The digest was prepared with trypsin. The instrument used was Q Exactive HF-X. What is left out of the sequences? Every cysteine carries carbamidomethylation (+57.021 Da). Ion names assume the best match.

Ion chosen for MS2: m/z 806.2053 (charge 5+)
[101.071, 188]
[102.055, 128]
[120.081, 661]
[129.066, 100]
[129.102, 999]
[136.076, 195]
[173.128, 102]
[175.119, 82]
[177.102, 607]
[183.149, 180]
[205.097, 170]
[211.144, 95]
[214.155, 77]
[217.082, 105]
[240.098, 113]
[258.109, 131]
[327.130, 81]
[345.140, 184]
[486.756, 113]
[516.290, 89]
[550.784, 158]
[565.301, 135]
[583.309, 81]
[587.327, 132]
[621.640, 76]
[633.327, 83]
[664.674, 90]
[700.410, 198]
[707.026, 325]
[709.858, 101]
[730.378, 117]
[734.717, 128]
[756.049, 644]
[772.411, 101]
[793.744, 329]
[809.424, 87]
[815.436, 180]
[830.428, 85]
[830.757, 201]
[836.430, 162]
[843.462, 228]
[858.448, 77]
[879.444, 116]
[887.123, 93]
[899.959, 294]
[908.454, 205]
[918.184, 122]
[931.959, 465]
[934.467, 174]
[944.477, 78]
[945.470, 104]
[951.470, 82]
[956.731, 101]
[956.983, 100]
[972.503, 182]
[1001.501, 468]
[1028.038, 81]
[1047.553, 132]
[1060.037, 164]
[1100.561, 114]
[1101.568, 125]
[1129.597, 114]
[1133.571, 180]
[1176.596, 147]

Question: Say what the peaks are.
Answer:
175.12,y1 +R
516.29,y4 +NIN
587.33,y5 +A
700.41,y6 +L
815.44,y7 +D
944.48,y8 +E
1001.50,y9 +G
1129.60,y10 +K
565.30,y10++
709.86,y13++ +TGM
931.96,y17++
621.64,y17+++
1060.04,y20++ +GAK
707.03,y20+++
1133.57,y21++ +F
756.05,y21+++
793.74,y22+++ +L
836.43,y23+++ +Q
879.44,y24+++ +E
908.45,y25+++ +S
205.10,b2 +GF
934.47,b8
1047.55,b9 +L
1176.60,b10 +E
899.96,y17-CH4SO++
1028.04,y20-CH4SO++
1101.57,y21-CH4SO++
177.10,a2
129.07,int GA
183.15,int PI-CO
211.14,int PI
217.08,int SE
240.10,int EQ-H2O
258.11,int EQ
327.13,int EQS-H2O
345.14,int EQS
583.31,int PIKED
730.38,int PIKEDF
101.07,imm Q
102.06,imm E
120.08,imm F

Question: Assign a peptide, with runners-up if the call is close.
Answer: GFPIKEDFLEQSEQLFGAKPM[Oxidation]SLTGMKGEDLANINR (prob. 0.90); or GFPIKEDFLEQSEQLFGAKPMSLTGM[Oxidation]KGEDLANINR (prob. 0.05)

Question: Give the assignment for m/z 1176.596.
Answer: m/z 1176.596 is identified as b10, representing the first 10 residues (GFPIKEDFLE), charge 1+.

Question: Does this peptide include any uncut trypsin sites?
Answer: 2 missed, following K5 and K27.

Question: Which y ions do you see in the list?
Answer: y1, y4, y5, y6, y7, y8, y9, y10, y13, y17, y20, y21, y22, y23, y24 and y25.

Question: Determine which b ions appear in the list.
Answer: b2, b8, b9 and b10.